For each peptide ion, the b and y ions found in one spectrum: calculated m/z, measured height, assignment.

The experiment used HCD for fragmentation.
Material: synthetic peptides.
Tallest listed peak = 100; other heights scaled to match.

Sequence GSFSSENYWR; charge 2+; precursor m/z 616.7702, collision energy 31
mz=145.061 ab=17 label=b2
mz=175.119 ab=52 label=y1
mz=361.198 ab=28 label=y2
mz=379.161 ab=7 label=b4
mz=466.193 ab=4 label=b5
mz=524.262 ab=13 label=y3
mz=544.743 ab=1 label=y8 2+
mz=638.305 ab=26 label=y4
mz=767.347 ab=34 label=y5
mz=854.379 ab=74 label=y6
mz=872.342 ab=1 label=b8
mz=941.411 ab=100 label=y7
mz=1088.480 ab=13 label=y8

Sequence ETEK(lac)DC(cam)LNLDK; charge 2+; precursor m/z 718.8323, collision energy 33
mz=147.113 ab=42 label=y1
mz=231.098 ab=22 label=b2
mz=262.140 ab=100 label=y2
mz=360.140 ab=2 label=b3
mz=375.224 ab=63 label=y3
mz=474.703 ab=1 label=b7 2+
mz=489.267 ab=97 label=y4
mz=560.256 ab=1 label=b4
mz=602.351 ab=41 label=y5
mz=645.780 ab=5 label=b10 2+

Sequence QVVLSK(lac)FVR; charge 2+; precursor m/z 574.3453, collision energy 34
mz=175.119 ab=25 label=y1
mz=228.134 ab=17 label=b2
mz=274.187 ab=4 label=y2
mz=327.203 ab=6 label=b3
mz=411.248 ab=5 label=y6 2+
mz=421.256 ab=12 label=y3
mz=621.372 ab=17 label=y4
mz=708.404 ab=73 label=y5
mz=821.488 ab=75 label=y6
mz=920.556 ab=100 label=y7
mz=1019.625 ab=8 label=y8

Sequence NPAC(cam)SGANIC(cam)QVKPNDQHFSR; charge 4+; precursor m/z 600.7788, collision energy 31
mz=175.119 ab=57 label=y1
mz=212.103 ab=100 label=b2
mz=262.151 ab=27 label=y2
mz=273.643 ab=21 label=y4 2+
mz=283.140 ab=18 label=b3
mz=337.672 ab=5 label=y5 2+
mz=395.186 ab=8 label=y6 2+
mz=409.219 ab=25 label=y3
mz=443.171 ab=1 label=b4
mz=500.733 ab=45 label=y8 2+
mz=505.909 ab=25 label=y12 3+
mz=530.203 ab=11 label=b5
mz=543.604 ab=8 label=y13 3+
mz=546.278 ab=16 label=y4
mz=564.781 ab=5 label=y9 2+
mz=581.618 ab=16 label=y14 3+
mz=587.224 ab=5 label=b6
mz=605.297 ab=4 label=y15 3+
mz=614.315 ab=55 label=y10 2+
mz=624.304 ab=23 label=y16 3+
mz=653.315 ab=8 label=y17 3+
mz=658.261 ab=10 label=b7
mz=674.337 ab=5 label=y5
mz=678.344 ab=26 label=y11 2+
mz=706.658 ab=7 label=y18 3+
mz=730.337 ab=15 label=y19 3+
mz=758.360 ab=91 label=y12 2+
mz=772.304 ab=11 label=b8
mz=789.364 ab=13 label=y6
mz=814.902 ab=5 label=y13 2+
mz=871.923 ab=30 label=y14 2+
mz=885.388 ab=5 label=b9
mz=903.407 ab=11 label=y7
mz=907.442 ab=5 label=y15 2+
mz=935.952 ab=24 label=y16 2+
mz=979.469 ab=22 label=y17 2+
mz=1000.460 ab=48 label=y8
mz=1128.554 ab=3 label=y9
mz=1227.623 ab=2 label=y10
mz=1400.641 ab=1 label=b13